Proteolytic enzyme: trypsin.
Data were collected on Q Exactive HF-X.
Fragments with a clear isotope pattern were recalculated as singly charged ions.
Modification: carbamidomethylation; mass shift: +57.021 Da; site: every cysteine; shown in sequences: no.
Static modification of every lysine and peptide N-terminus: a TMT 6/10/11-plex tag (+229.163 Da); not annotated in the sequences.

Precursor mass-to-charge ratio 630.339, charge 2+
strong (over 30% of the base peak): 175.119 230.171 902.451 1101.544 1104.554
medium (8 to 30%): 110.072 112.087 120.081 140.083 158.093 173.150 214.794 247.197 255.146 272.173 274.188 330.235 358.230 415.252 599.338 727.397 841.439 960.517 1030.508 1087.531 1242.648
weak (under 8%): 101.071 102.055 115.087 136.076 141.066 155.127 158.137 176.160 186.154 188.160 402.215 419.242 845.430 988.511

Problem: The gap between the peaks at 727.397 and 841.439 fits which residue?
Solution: Spacing 114.042 -> asparagine (N), residue mass 114.043.

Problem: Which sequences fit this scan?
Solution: QGPSQNFPR (99%)

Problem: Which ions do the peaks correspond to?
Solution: 101.07 (immonium Q), 112.09 (immonium R-NH3), 120.08 (immonium F), 158.09 (y_1-NH3), 175.12 (y_1), 230.17 (cleaved tag), 255.15 (y_2-NH3), 272.17 (y_2), 330.24 (a_1), 358.23 (b_1), 402.22 (y_3-NH3), 415.25 (b_2), 419.24 (y_3), 599.34 (b_4), 727.40 (b_5), 841.44 (b_6), 845.43 (y_7), 902.45 (y_8), 960.52 (a_7), 988.51 (b_7)

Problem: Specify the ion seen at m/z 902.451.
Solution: The annotation at m/z 902.451 is y_8, which stands for the last 8 residues (GPSQNFPR), charge 1+.

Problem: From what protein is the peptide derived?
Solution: SWI/SNF-related matrix-associated actin-dependent regulator of chromatin subfamily A-like protein 1 (SMARCAL1, Q9NZC9), residues 51 to 59.

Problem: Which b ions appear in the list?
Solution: b1, b2, b4, b5, b6 and b7.